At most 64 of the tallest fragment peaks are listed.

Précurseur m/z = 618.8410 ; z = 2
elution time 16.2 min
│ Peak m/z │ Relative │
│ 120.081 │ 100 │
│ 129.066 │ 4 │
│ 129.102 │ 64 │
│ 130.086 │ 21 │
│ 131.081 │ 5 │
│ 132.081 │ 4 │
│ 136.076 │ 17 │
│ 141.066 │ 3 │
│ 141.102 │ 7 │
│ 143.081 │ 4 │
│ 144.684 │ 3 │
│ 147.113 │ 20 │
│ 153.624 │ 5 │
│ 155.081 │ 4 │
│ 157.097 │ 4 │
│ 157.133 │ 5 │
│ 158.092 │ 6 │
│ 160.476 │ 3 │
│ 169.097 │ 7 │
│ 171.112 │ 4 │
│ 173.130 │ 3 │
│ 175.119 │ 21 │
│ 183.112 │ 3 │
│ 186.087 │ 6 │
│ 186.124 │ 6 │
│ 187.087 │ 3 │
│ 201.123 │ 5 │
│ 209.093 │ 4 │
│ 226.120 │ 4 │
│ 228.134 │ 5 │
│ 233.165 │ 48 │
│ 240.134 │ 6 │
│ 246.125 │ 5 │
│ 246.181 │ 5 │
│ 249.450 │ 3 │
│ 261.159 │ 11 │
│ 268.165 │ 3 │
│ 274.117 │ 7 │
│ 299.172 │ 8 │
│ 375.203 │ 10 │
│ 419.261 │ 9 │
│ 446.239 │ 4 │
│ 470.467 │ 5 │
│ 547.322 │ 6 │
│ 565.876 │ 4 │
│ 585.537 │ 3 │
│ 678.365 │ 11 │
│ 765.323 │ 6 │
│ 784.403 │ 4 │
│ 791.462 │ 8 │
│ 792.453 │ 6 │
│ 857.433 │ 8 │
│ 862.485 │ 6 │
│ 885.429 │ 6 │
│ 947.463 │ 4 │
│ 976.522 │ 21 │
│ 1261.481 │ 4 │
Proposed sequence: FINAIMQSGKK
Reliability: high, 99%
Modified residues: none | Monoisotopic mass: 1235.6696 Da | Error: -1.8 ppm | Intensity explained: 63% | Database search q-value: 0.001 | Precursor neutral mass: 1235.667 Da | Order taken from the database: F1-I2, S8-K10
Labelled peaks: 120.08 immonium F, 129.10 y1-H2O, 233.17 a2, 130.09 y1-NH3, 976.52 y9, 147.11 y1, 678.37 y6, 261.16 b2, 375.20 b3, 419.26 y4, 299.17 internal-INA, 862.49 y8, 186.12 internal-GK, 158.09 internal-NA-CO, 547.32 y5, 186.09 internal-NA, 228.13 internal-IN, 446.24 b4

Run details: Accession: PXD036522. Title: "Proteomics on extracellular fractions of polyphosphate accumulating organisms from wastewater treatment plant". Digest: trypsin. The mass spectrometer used was Q Exactive, with HCD as the fragmentation method.